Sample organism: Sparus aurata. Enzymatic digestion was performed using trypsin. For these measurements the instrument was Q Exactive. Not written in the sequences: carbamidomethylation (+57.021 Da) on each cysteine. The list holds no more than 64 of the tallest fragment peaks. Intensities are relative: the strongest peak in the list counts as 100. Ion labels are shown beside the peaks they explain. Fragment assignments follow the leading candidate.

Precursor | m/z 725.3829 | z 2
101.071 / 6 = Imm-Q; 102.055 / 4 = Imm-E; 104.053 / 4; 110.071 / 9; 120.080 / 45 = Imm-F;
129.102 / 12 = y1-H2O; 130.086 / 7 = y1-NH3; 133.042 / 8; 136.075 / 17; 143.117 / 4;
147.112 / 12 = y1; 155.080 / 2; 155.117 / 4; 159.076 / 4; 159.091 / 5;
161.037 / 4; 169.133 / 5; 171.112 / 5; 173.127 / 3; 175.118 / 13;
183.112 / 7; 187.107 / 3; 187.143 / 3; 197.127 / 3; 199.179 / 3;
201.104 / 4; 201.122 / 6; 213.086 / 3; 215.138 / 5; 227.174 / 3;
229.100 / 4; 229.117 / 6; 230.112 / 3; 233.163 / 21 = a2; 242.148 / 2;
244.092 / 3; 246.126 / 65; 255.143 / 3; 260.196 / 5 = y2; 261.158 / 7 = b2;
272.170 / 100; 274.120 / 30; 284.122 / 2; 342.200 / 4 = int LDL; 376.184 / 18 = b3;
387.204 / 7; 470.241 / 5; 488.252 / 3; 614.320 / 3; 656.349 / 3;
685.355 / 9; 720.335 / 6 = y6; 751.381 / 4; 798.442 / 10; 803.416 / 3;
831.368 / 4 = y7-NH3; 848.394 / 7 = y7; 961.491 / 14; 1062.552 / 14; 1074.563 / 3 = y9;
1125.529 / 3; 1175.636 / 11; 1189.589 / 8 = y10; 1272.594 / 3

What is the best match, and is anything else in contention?
  FLDLLQTDEDIK 0.90
Probably mixed in: CILTYLAQVDPR [z=2] - y1 175.12, y2 272.17, b2 274.12, b3 387.20, b4 488.25, y5 614.32, y6 685.36, y7 798.44, y9 1062.55, y10 1175.64